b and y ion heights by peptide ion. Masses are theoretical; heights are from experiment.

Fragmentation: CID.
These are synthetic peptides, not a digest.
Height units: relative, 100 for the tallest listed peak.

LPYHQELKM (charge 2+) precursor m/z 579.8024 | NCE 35
211.144 4 "b2"
256.137 1 "b4^2+"
278.153 17 "y2"
320.166 3 "b5^2+"
374.207 5 "b3"
384.687 4 "b6^2+"
391.237 23 "y3"
393.202 3 "y6^2+"
441.229 3 "b7^2+"
474.734 31 "y7^2+"
505.277 56 "b8^2+"
511.266 12 "b4"
520.280 6 "y4"
523.260 75 "y8^2+"
639.325 9 "b5"
648.339 11 "y5"
768.367 49 "b6"
785.397 22 "y6"
881.452 100 "b7"
948.461 17 "y7"
1009.547 6 "b8"
1045.514 6 "y8"

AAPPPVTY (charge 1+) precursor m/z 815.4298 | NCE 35
240.134 1 "b3"
283.129 1 "y2"
337.187 1 "b4"
382.197 1 "y3"
434.240 1 "b5"
479.250 1 "y4"
533.308 1 "b6"
576.303 2 "y5"
634.356 5 "b7"
673.356 100 "y6"
744.393 1 "y7"

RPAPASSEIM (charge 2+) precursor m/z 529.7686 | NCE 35
150.058 1 "y1"
247.148 1 "b5^2+"
254.161 5 "b2"
263.142 12 "y2"
290.664 1 "b6^2+"
325.198 4 "b3"
334.180 1 "b7^2+"
392.185 1 "y3"
398.701 26 "b8^2+"
422.251 1 "b4"
455.243 100 "b9^2+"
479.217 2 "y4"
493.288 3 "b5"
566.249 1 "y5"
580.320 4 "b6"
637.286 1 "y6"
667.352 2 "b7"
734.339 3 "y7"
796.395 61 "b8"
805.376 4 "y8"
902.429 1 "y9"
909.479 36 "b9"